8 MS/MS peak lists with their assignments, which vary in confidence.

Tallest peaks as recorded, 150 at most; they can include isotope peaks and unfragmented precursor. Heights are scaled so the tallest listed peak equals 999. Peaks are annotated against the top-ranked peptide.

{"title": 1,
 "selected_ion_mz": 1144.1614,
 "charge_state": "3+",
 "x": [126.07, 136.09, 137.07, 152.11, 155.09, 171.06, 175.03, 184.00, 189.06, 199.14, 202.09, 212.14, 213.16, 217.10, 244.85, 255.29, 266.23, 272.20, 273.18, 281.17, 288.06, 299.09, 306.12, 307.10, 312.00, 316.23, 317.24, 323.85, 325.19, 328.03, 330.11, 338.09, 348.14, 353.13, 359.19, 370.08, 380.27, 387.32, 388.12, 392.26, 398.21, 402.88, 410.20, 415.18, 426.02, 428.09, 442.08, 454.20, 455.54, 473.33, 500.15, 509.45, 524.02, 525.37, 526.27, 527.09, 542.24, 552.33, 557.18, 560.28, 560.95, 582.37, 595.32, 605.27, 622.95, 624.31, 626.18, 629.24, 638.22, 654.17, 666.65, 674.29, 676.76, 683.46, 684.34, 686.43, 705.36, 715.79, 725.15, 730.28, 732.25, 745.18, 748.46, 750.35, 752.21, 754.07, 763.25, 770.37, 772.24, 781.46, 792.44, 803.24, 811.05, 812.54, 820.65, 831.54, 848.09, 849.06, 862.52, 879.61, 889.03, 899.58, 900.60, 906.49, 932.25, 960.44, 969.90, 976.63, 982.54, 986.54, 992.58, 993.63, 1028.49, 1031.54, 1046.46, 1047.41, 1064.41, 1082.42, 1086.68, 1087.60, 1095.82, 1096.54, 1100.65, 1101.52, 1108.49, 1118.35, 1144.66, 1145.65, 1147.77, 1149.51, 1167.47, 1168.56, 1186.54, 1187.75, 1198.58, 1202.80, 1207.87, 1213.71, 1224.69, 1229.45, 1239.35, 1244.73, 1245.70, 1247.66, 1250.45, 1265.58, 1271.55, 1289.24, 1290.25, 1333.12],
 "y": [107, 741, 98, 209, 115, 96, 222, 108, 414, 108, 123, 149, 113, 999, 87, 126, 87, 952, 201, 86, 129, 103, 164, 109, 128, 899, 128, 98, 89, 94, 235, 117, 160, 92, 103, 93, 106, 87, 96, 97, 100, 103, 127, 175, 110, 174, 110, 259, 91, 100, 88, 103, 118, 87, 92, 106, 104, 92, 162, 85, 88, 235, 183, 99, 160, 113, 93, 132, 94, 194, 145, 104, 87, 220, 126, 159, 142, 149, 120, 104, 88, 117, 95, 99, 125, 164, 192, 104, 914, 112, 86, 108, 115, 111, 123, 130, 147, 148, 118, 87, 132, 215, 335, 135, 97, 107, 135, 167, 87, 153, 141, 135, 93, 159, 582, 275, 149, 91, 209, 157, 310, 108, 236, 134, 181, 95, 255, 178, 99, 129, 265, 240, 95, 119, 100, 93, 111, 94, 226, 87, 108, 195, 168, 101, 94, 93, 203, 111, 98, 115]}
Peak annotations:
175.03 → y1 +R
272.20 → y2 +P
552.33 → y4 +LS(ph)
781.46 → y6 +TK
1198.58 → y10
217.10 → b2 +SE
316.23 → b3 +V
415.18 → b4 +V
1265.58 → b11
454.20 → y4-H3PO4
582.37 → y5-H3PO4
683.46 → y6-H3PO4
899.58 → y8-H3PO4
1100.65 → y10-H3PO4
189.06 → a2
772.24 → y16-H3PO4 2+ or y15 2+
1167.47 → b11-H3PO4 or y22 2+
684.34 → y6-H3PO4 iso1
1101.52 → y10-H3PO4 iso1
ID: SEVVEDEGPRS(ph)PVAEEPGGSGSNSSETKLS(ph)PR (confidence 90%)
Modifications: phosphorylation on S11 and phosphorylation on S30
Cleavages seen: 9 of 31
Stretches of unproven order: S1-E2, E5-S11, P12-S22, N23-E26, T27-K28, L29-S30

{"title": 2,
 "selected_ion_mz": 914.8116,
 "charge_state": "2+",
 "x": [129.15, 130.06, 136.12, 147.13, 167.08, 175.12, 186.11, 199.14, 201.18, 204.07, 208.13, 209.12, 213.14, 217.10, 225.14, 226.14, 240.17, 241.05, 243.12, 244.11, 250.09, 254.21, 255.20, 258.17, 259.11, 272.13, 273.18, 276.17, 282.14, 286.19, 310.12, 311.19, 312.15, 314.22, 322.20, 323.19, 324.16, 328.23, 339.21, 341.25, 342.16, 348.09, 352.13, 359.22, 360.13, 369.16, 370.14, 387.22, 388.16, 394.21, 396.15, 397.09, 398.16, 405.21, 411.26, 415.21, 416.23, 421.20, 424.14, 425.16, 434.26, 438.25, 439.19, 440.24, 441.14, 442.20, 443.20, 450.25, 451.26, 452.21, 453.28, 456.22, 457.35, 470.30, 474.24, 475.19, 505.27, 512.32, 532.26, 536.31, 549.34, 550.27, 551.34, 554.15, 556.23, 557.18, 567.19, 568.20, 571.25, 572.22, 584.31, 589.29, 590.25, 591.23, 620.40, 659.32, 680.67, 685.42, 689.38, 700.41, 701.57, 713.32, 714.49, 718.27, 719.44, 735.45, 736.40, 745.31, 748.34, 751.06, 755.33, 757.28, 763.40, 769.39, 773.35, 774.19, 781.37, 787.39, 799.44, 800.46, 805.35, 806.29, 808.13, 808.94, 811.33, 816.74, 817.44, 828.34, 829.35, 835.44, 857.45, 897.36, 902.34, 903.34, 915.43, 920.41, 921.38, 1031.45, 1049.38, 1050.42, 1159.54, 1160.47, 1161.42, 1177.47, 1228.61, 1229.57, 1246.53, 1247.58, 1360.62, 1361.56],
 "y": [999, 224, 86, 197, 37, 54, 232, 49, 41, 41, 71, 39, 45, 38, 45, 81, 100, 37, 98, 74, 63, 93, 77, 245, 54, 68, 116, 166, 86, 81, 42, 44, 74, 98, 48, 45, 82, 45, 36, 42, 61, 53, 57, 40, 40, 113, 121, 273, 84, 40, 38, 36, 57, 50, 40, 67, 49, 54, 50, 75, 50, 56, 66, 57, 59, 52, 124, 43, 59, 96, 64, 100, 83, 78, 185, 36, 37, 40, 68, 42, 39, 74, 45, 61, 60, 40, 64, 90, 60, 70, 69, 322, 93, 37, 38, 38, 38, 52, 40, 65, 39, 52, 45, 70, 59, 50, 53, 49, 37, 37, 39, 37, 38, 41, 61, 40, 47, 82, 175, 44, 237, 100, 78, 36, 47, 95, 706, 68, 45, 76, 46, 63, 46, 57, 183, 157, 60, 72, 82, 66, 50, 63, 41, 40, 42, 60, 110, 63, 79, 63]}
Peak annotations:
147.13 → y1 +K
276.17 → y2 +E
405.21 → y3 +E
572.22 → y4 +S(ph)
903.34 → y7 +SED
452.21 → y7 2+
273.18 → b3 +SGK
387.22 → b4 +N
811.33 → b7 +S(ph)QE
129.15 → y1-H2O
258.17 → y2-H2O
474.24 → y4-H3PO4
718.27 → y6-H3PO4
805.35 → y7-H3PO4
443.20 → y7-H2O 2+
920.41 → y8-H3PO4
1049.38 → y9-H3PO4
1177.47 → y10-H3PO4
369.16 → b4-H2O
370.14 → b4-NH3
456.22 → b5-H3PO4
584.31 → b6-H3PO4
713.32 → b7-H3PO4
828.34 → b8-H3PO4
1159.54 → b11-H3PO4
359.22 → a4
589.29 → y5-H3PO4 or y10-H3PO4 2+
388.16 → b4 iso1
475.19 → y4-H3PO4 iso1
806.29 → y7-H3PO4 iso1
829.35 → b8-H3PO4 iso1
921.38 → y8-H3PO4 iso1
1050.42 → y9-H3PO4 iso1
ID: SGKNS(ph)QEDSEDS(ph)EEK (confidence 98%)
Modifications: phosphorylation on S5 and phosphorylation on S12
Cleavages seen: 8 of 14
Stretches of unproven order: S1-K3, S5-E7, S9-D11

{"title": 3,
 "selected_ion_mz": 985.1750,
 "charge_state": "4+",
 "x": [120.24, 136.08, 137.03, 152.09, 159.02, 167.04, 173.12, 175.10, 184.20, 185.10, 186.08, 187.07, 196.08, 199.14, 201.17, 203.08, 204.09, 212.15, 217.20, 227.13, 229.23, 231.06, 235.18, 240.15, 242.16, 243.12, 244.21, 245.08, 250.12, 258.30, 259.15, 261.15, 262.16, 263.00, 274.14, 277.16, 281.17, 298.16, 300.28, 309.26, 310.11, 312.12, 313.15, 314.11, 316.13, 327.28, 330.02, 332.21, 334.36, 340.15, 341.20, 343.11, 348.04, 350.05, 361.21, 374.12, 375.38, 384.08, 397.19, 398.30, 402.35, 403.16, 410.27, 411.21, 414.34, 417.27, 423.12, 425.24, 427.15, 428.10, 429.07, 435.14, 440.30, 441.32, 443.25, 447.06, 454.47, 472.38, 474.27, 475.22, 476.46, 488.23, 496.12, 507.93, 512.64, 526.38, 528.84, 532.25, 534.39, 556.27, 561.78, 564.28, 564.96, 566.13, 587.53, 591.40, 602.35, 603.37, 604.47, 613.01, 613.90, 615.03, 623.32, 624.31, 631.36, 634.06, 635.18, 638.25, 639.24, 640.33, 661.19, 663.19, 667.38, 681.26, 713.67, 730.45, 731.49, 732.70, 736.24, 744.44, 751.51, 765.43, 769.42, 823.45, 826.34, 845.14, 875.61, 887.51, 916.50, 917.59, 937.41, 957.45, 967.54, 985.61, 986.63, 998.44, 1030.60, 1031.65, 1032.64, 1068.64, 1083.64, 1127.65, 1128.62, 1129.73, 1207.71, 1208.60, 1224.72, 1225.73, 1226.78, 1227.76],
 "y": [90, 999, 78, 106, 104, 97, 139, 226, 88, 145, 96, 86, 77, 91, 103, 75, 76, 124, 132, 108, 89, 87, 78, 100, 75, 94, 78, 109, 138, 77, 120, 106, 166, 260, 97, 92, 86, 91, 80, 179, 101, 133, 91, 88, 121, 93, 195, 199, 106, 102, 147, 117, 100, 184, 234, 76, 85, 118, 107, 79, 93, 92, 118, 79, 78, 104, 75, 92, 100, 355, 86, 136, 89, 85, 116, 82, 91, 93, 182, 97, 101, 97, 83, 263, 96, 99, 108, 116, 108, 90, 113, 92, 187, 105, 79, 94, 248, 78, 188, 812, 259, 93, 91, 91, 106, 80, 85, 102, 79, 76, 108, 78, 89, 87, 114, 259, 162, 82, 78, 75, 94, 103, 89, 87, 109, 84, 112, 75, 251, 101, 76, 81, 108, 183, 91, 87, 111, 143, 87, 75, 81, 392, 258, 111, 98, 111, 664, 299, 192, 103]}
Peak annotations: no assignments
ID: not identified

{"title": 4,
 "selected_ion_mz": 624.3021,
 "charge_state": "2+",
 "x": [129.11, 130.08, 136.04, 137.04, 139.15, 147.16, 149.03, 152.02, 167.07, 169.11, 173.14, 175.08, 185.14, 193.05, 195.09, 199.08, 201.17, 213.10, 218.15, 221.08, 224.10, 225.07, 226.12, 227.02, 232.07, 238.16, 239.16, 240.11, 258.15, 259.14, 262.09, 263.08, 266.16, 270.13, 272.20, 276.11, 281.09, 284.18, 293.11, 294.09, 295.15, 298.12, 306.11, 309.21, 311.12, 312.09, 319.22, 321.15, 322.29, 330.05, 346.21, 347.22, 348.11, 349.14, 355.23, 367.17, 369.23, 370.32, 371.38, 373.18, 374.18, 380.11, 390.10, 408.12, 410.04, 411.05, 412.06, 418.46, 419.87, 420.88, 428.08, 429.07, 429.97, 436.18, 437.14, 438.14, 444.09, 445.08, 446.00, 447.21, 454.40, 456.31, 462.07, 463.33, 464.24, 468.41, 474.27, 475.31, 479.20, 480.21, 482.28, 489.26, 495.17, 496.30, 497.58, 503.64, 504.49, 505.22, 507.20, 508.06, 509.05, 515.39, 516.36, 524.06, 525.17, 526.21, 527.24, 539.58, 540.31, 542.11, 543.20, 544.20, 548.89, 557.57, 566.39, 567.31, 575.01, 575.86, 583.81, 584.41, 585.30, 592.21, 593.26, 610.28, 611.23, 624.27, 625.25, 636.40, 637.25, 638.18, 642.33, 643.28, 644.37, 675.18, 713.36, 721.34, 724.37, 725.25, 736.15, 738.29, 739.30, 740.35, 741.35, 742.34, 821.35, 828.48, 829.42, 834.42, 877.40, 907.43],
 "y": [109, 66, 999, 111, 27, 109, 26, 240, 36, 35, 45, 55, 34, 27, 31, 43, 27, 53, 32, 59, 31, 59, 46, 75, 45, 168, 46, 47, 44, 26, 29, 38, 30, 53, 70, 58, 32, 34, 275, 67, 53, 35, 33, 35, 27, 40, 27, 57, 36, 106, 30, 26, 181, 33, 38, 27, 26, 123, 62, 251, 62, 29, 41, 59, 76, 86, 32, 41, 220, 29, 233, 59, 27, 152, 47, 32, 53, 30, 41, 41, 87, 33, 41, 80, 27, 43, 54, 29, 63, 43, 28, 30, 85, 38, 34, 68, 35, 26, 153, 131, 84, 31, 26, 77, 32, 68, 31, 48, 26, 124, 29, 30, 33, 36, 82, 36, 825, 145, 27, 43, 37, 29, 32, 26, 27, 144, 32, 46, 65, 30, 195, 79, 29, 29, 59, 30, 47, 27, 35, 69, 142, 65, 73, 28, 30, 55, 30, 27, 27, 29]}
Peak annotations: no assignments
ID: unidentified

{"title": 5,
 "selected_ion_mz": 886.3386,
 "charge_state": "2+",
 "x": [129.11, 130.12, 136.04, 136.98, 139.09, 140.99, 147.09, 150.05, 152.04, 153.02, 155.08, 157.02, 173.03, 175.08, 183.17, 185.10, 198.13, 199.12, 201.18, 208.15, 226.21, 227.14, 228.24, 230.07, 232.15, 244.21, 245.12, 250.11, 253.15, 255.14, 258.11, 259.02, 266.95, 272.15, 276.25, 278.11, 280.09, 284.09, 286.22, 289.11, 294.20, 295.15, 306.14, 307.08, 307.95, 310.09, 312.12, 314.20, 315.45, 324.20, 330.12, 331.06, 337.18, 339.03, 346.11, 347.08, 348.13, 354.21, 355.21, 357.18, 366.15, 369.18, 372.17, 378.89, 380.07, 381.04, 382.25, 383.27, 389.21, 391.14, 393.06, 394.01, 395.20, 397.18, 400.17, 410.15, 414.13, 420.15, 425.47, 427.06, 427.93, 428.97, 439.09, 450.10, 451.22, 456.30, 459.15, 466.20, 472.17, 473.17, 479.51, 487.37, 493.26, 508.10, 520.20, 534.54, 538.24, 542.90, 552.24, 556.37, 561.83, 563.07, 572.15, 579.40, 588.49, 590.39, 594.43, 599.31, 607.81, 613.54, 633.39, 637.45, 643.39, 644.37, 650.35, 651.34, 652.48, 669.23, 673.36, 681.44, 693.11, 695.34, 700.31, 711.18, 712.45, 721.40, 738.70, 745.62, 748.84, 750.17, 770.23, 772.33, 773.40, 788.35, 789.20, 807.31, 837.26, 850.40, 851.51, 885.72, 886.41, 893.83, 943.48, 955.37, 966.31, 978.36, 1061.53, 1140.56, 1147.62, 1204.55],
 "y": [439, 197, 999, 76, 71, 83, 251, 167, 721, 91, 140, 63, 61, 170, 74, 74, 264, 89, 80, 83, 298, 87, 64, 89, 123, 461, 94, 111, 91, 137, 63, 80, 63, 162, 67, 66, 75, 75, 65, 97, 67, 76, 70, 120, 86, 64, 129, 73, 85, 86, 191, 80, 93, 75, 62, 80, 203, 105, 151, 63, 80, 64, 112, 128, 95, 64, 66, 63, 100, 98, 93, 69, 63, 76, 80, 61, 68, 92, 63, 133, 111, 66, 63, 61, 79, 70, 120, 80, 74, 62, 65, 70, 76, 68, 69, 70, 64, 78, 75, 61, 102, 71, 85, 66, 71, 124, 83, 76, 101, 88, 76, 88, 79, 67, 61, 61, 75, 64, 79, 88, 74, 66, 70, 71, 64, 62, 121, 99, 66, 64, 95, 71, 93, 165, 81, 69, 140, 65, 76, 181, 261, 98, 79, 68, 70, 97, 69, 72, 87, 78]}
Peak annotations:
244.21 → y2 +PK
459.15 → y4 +SQ
590.39 → y5 +M
721.40 → y6 +M
850.40 → y7 +E
175.08 → b2 +SS
129.11 → y1-H2O
226.21 → y2-H2O
354.21 → y3-H2O
355.21 → y3-NH3
1061.53 → y9-NH3
1147.62 → y10-H3PO4
1204.55 → y11-H3PO4
157.02 → b2-H2O
324.20 → b3-H2O
695.34 → b7-H3PO4
314.20 → a3
147.09 → y1 or a2
372.17 → y3 or b4-H3PO4
ID: SSS(ph)KGS(ph)VEEMMSQPK (confidence 55%) or S(ph)SSKGS(ph)VEEMMSQPK (confidence 20%) or SS(ph)SKGS(ph)VEEMMSQPK (confidence 15%)

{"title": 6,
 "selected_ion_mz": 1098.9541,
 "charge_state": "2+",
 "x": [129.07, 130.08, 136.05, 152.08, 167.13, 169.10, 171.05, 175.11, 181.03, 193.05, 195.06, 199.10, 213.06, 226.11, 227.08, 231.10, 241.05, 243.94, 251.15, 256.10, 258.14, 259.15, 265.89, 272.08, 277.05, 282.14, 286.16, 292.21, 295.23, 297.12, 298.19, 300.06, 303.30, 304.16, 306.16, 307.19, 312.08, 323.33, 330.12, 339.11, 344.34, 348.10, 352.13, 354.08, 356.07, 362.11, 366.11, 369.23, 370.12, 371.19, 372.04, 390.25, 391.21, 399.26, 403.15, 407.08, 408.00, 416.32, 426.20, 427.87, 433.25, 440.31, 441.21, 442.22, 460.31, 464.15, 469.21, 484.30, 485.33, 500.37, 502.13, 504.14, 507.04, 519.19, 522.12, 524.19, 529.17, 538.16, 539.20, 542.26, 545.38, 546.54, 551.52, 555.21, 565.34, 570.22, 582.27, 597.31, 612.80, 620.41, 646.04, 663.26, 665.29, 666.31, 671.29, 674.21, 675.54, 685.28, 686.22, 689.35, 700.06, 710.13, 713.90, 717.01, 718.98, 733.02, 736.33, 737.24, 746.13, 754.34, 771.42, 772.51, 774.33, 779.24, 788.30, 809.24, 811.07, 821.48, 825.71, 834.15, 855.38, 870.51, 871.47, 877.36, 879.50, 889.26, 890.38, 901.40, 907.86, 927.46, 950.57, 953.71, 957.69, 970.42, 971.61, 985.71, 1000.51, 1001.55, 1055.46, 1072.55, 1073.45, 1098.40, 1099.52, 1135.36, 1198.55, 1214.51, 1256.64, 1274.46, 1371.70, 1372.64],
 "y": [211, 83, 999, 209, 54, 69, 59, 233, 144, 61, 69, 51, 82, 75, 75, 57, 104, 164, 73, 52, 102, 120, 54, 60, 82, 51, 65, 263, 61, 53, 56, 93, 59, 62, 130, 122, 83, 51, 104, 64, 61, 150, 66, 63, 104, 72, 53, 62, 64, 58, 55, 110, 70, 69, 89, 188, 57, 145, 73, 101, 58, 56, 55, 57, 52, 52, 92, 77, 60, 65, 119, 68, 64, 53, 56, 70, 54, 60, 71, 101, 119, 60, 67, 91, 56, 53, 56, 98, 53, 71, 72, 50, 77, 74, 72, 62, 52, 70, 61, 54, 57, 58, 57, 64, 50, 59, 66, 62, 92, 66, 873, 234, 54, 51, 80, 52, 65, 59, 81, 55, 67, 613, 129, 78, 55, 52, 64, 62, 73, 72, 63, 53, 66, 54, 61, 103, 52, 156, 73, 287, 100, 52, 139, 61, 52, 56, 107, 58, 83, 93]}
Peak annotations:
175.11 → y1 +R
303.30 → y2 +K
416.32 → y3 +L
545.38 → y4 +E
771.42 → y6 +PE
870.51 → y7 +V
1072.55 → y9 +SD
286.16 → y2-NH3
399.26 → y3-NH3
1256.64 → y11-H2O
1371.70 → y12-H2O
1372.64 → y12-NH3
304.16 → b3-H3PO4
502.13 → a4
136.05 → immonium Y
772.51 → y6 iso1
871.47 → y7 iso1
1073.45 → y9 iso1
ID: S(ph)AYQDYDSDSDVPEELKR (confidence 75%) or SAYQDYDS(ph)DSDVPEELKR (confidence 20%)

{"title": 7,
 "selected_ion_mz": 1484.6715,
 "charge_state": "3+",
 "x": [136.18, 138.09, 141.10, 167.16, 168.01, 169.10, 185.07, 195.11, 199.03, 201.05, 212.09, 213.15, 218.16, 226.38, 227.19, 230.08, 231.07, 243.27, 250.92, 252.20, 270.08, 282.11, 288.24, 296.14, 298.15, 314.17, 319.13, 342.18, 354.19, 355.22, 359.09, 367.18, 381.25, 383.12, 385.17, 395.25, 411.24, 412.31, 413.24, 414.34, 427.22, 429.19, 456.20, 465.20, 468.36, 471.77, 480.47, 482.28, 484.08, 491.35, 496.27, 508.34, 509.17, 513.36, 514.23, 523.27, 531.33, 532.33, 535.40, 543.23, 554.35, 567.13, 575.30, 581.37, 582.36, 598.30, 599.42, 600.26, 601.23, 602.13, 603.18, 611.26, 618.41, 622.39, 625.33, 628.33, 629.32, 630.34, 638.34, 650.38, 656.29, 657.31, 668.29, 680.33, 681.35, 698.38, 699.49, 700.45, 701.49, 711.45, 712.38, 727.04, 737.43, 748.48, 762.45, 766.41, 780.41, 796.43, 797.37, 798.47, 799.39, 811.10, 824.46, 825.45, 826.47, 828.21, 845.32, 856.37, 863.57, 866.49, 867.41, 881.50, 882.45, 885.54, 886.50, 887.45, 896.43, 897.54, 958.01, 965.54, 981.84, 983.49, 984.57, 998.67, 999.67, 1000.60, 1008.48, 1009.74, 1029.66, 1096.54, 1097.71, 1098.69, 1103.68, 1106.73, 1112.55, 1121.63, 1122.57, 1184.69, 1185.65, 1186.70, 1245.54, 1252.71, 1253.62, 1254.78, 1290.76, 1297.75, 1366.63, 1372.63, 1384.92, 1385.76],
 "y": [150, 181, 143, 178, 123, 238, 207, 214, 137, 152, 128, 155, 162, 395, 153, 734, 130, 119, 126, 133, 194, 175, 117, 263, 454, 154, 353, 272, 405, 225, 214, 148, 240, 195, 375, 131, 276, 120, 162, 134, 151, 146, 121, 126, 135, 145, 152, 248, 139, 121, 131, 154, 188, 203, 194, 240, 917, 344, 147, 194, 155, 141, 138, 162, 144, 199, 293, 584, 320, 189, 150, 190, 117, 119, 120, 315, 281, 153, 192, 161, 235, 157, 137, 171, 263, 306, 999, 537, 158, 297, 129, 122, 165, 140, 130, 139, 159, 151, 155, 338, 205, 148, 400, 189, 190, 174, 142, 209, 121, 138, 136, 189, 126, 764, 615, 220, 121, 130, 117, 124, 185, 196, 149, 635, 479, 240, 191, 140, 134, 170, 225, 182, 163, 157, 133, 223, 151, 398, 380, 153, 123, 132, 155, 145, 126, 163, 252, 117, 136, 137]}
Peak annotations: no assignments
ID: unidentified

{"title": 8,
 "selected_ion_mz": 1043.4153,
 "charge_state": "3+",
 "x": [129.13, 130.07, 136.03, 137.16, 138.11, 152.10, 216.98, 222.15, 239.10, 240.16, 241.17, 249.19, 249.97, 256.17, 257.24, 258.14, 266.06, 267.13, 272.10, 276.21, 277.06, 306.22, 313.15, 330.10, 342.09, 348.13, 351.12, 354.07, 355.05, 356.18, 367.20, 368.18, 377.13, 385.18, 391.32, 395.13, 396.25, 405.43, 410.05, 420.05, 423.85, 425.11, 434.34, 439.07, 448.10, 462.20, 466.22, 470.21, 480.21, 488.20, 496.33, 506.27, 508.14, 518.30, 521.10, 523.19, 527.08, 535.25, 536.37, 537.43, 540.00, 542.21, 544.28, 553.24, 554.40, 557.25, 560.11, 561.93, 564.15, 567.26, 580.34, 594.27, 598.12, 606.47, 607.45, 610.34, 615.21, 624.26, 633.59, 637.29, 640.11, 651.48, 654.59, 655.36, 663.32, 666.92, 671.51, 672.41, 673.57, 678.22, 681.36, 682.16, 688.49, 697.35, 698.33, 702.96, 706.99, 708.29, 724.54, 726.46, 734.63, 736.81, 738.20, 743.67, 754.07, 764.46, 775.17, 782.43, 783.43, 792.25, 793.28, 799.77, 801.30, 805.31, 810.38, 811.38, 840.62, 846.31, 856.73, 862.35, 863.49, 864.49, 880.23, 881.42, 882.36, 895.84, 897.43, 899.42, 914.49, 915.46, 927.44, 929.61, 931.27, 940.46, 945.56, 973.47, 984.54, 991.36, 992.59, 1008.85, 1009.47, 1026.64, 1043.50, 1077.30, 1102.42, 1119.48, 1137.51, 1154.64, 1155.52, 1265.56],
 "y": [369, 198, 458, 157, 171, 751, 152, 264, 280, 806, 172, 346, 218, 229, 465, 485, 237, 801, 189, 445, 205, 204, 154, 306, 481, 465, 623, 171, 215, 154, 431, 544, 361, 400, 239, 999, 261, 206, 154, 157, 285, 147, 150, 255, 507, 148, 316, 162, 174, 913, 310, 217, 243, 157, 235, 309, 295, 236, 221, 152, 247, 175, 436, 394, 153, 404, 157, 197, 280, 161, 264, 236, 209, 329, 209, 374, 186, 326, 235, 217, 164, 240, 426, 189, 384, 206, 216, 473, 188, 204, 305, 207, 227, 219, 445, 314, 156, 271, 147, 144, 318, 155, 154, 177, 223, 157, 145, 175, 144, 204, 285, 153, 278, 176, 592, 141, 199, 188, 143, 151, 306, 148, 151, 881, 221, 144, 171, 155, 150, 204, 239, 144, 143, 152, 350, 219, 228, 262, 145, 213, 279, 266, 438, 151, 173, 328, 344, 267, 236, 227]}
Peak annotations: no assignments
ID: not identified

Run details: The sample comes from Mus musculus. Data were collected on Orbitrap Fusion Lumos. Fragment masses are of low resolution, good to about 0.5 m/z.